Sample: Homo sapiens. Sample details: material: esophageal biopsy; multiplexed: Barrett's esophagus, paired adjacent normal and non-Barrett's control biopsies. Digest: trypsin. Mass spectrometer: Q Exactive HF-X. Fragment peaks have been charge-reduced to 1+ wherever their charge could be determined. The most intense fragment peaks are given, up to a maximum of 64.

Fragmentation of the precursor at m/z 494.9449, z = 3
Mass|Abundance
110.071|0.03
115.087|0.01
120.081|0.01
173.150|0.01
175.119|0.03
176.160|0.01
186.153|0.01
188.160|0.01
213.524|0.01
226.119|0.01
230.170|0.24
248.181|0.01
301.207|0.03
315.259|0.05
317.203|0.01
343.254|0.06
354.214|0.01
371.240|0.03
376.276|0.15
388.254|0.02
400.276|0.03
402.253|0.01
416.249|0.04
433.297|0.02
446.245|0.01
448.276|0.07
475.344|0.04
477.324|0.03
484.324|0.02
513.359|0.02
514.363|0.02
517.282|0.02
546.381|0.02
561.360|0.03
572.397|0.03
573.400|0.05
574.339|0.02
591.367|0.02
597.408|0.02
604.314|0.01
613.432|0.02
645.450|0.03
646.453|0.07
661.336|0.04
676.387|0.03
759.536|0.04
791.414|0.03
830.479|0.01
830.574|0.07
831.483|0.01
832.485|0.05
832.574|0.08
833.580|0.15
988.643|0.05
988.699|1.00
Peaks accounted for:
376.276,y1 +K[+229.1629]
477.324,y2 +T
591.367,y3 +N
301.207,b1 +[+229.1629]-A
448.276,b2 +F
561.360,b3 +L
676.387,b4 +D
791.414,b5 +D
574.339,y3-NH3
120.081,immonium F
230.170,tag ion
Plausible peptides:
1) [+229.1629]-AFLDDTNTK[+229.1629], fairly high, 90%
PTMs: a TMT 6/10/11-plex tag on the N-terminus and a TMT 6/10/11-plex tag on K9
Calculated mass: 1481.8132 Da
Bonds covered: 8 of 8
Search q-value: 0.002
Source protein: Dedicator of cytokinesis protein 9 (DOCK9, Q9BZ29)
Protein's organism: Homo sapiens
Order not shown by the fragments: none